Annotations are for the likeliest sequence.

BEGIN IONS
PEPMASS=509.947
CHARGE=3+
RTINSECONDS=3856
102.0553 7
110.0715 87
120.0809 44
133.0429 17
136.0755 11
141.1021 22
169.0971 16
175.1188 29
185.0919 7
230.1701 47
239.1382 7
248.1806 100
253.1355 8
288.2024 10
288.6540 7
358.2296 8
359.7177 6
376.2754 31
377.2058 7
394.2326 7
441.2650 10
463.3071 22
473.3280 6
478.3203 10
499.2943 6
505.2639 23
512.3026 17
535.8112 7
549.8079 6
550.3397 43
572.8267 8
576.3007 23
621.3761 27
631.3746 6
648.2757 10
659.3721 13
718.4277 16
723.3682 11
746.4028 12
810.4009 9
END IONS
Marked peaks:
| m/z | ion |
|---|---|
| 120.0809 | imm. F |
| 230.1701 | tag ion |
| 359.7177 | y5^2 |
| 376.2754 | y1 |
| 377.2058 | b1 |
| 394.2326 | y6-H2O^2 |
| 441.2650 | b2-CH4SO |
| 463.3071 | y2 |
| 505.2639 | b2 |
| 512.3026 | b3-CH4SO |
| 550.3397 | y3 |
| 576.3007 | b3 |
| 621.3761 | y4 |
| 659.3721 | b4-CH4SO |
| 718.4277 | y5 |
| 723.3682 | b4 |
| 746.4028 | b5-CH4SO |
| 810.4009 | b5 |
Peptide call: [+229.1629]-M[+15.9949]QAFSPASSK[+229.1629]
Reliability: confident, 99%
Modified residues: a TMT 6/10/11-plex tag on the N-terminus, oxidation on M1 and a TMT 6/10/11-plex tag on K10
Monoisotopic mass: 1526.8169 Da
Intensity explained: 48%
Backbone bonds with an ion: 9 of 9
Measured neutral mass: 1526.819 Da
Stretches of unproven order: none

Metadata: Organism(s): Mus musculus. Sample details: material: primary lung fibroblasts; tmt channels: control, hypoosmotic, hyperosmotic, low temperature, high temperature (duplicates) mixed in one run. The proteins were cleaved with trypsin. Fragmentation by HCD; spectra measured on Q Exactive.